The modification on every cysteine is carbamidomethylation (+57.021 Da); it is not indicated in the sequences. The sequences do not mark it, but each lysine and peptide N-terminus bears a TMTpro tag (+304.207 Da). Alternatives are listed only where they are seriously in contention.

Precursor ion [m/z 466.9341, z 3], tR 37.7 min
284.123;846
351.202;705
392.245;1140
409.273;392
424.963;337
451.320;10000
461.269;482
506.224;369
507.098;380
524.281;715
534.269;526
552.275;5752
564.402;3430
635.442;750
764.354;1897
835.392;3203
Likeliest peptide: SCPDAIK
Probability: 0.99
Close rivals: none found
Elemental formula: C48[13C]14H105N11[15N]4O18S
Error: -2.1 ppm
Explained intensity: 91%
Protein match: CD9 antigen (CD9, P21926)
Residues: 180-186
Protein's organism: Homo sapiens
Precursor neutral mass: 1397.780 Da
Residues whose order the peaks leave open: P3-D4
Assignments: int PDA (284.123), b1 (392.245), y1 (451.320), a2 (524.281), b2-H2O (534.269), b2 (552.275), y2 (564.402), y3 (635.442), b4 (764.354), b5 (835.392)

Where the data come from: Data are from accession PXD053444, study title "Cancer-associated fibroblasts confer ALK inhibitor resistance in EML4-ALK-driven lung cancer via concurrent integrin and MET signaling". Source organism: Homo sapiens. The sample: run type: fraction series; extract: whole proteome (no phospho-enrichment); tmt channels: vehicle (DMSO) or ALK inhibitor (AL1), monoculture or coculture with fibroblasts, 4 replicates each; fraction: 13. Enzyme used for proteolysis: trypsin. Mass spectrometer: Q Exactive.